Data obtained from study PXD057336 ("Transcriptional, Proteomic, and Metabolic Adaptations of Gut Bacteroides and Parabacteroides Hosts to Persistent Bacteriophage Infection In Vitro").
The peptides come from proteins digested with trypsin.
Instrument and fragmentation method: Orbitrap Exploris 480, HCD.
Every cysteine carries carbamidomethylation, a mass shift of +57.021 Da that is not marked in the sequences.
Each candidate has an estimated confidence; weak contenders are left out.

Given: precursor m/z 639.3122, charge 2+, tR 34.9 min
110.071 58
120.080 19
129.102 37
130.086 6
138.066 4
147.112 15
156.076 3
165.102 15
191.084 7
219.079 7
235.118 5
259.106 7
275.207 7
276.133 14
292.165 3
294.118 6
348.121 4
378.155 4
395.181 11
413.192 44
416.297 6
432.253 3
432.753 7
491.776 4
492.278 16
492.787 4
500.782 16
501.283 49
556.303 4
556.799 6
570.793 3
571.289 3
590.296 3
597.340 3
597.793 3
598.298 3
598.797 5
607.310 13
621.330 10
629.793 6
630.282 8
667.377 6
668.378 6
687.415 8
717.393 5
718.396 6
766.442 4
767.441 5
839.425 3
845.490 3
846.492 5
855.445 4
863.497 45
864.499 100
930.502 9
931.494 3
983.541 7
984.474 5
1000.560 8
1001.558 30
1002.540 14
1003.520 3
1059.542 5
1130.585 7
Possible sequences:
1) M(ox)AENEGVDIRK (90%)
Formula: C51H88N16O20S | Calculated monoisotopic mass: 1276.6082 Da | Precursor mass error: +1.3 ppm | Protein match: Translation initiation factor IF-2 (infB, A0A139KU12) | Protein positions: 904-914 | Organism: Bacteroides intestinalis
Assignments:
110.071 58 unknown
120.080 19 unknown
129.102 37 y1-H2O
130.086 6 y1-NH3
138.066 4 unknown
147.112 15 y1
156.076 3 unknown
165.102 15 unknown
191.084 7 a2
219.079 7 b2
235.118 5 unknown
259.106 7 unknown
275.207 7 unknown
276.133 14 unknown
292.165 3 unknown
294.118 6 unknown
348.121 4 b3
378.155 4 unknown
395.181 11 unknown
413.192 44 unknown
416.297 6 y3
432.253 3 unknown
432.753 7 unknown
491.776 4 unknown
492.278 16 unknown
492.787 4 unknown
500.782 16 unknown
501.283 49 unknown
556.303 4 unknown
556.799 6 unknown
570.793 3 unknown
571.289 3 unknown
590.296 3 unknown
597.340 3 unknown
597.793 3 unknown
598.298 3 unknown
598.797 5 unknown
607.310 13 prec-CH4SO²⁺
621.330 10 unknown
629.793 6 unknown
630.282 8 unknown
667.377 6 unknown
668.378 6 unknown
687.415 8 y6
717.393 5 unknown
718.396 6 unknown
766.442 4 unknown
767.441 5 unknown
839.425 3 unknown
845.490 3 unknown
846.492 5 unknown
855.445 4 unknown
863.497 45 unknown
864.499 100 unknown
930.502 9 y8
931.494 3 unknown
983.541 7 unknown
984.474 5 unknown
1000.560 8 unknown
1001.558 30 unknown
1002.540 14 unknown
1003.520 3 unknown
1059.542 5 y9
1130.585 7 y10
Likely co-fragmented peptide: FQHPVAGTYKK, charge 2, m/z 638.34; its peaks: y2 275.207, b2 276.133, b3 413.192, y6 667.377, y7 766.442, y8 863.497, y9 1000.560